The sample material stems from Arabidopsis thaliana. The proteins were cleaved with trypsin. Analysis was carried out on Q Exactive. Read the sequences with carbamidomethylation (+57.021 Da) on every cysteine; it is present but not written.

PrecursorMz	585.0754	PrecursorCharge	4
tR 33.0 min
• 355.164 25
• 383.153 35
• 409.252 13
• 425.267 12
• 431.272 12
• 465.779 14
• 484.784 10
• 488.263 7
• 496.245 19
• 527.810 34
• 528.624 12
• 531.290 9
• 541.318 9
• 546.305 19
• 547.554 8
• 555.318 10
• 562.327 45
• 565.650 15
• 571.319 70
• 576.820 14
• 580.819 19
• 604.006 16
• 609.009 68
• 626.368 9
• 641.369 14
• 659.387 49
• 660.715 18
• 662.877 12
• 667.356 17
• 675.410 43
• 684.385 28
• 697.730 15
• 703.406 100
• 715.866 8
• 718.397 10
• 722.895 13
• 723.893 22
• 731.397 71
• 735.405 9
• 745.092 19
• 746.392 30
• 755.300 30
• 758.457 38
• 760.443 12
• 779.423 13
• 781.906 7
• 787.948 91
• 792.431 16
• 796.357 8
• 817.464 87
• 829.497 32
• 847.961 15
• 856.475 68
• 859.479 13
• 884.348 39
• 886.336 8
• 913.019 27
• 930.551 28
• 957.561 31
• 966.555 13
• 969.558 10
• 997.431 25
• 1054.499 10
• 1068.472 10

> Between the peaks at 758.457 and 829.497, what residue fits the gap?
They sit 71.040 apart, and that matches alanine (A) (residue mass 71.037).

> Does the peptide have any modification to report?
No, none.

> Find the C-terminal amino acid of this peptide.
The residue is lysine (K).

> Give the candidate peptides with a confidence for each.
DNGLLLHIHRAMHAVIDRQK
Probability correct: 99%

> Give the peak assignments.
y3 431.272; y4 546.305; y5 659.387; y6 758.457; y7 829.497; y8 966.555; y11^2+ 662.877; y12^2+ 731.397; y13^2+ 787.948; y14^2+ 856.475; y14^3+ 571.319; y15^2+ 913.019; y15^3+ 609.009; y16^2+ 969.558; y18^3+ 703.406; y18^4+ 527.810; y5-18 641.369; y12-17^2+ 722.895; y13-17^2+ 779.423; y14-17^2+ 847.961; b4-17 383.153; b5-17 496.245; b7-17 746.392; b8-17 859.479; b10-17^2+ 576.820; b14-17^2+ 781.906; parent-17^4+ 580.819